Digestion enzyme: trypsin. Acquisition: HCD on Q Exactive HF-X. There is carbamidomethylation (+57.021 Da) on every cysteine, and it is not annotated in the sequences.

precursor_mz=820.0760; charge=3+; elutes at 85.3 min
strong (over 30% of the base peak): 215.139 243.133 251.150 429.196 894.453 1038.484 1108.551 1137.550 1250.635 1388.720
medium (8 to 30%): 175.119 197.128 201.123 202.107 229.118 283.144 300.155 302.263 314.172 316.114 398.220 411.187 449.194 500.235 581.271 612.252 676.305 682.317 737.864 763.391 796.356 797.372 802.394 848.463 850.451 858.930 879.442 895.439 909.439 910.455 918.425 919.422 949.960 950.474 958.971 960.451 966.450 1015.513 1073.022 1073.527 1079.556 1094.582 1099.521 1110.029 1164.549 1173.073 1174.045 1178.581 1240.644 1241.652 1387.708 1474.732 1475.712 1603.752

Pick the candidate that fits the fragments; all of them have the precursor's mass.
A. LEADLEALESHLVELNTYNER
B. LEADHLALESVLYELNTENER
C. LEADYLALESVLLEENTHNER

A, LEADLEALESHLVELNTYNER.

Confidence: confident
Assigned peaks: 175.119 is y1+, 201.123 is internal-DL-CO, 215.139 is a2+, 229.118 is internal-DL, 243.133 is b2+, 251.150 is internal-HL, 300.155 is internal-ADL, 314.172 is b3+, 316.114 is internal-EAD, 411.187 is b4-H2O+, 429.196 is b4+, 581.271 is y4+, 682.317 is y5+, 737.864 is y12++, 796.356 is y6+, 802.394 is y13++, 858.930 is y14++, 894.453 is y15++, 909.439 is y7+, 949.960 is y16-H2O++, 950.474 is y16-NH3++, 958.971 is y16++, 1015.513 is y17++, 1038.484 is y8+, 1073.022 is y18++, 1073.527 is y18++ isotope, 1099.521 is y19-H2O++, 1108.551 is y19++, 1137.550 is y9+, 1164.549 is y20-NH3++, 1173.073 is y20++, 1250.635 is y10+, 1387.708 is y11+, 1474.732 is y12+, 1603.752 is y13+